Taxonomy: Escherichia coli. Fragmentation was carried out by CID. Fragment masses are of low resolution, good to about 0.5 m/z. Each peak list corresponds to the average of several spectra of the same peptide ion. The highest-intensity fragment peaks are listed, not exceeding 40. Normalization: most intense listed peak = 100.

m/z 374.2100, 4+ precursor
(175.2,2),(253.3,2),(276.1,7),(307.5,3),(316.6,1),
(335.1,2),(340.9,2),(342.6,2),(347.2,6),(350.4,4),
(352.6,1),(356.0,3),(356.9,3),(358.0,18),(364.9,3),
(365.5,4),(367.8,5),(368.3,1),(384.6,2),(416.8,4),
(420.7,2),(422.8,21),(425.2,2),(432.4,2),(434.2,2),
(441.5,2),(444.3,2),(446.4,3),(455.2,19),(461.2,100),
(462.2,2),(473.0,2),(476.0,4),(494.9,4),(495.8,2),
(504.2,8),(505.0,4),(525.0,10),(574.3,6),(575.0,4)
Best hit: IDDRLIHGQVATR
Confidence in the match: 99%
Alternative assignments: nothing close
Mods: none | Calculated monoisotopic mass: 1492.8110 Da | Intensity explained: 54% | Bonds covered: 4 of 12 | Order not shown by the fragments: I1-D2, D3-Q9, T12-R13
Peak assignments: 276.1 [y2] | 347.2 [y3] | 422.8 [y11+++] | 446.4 [y4] | 461.2 [b8++ or y12+++] | 525.0 [b9++]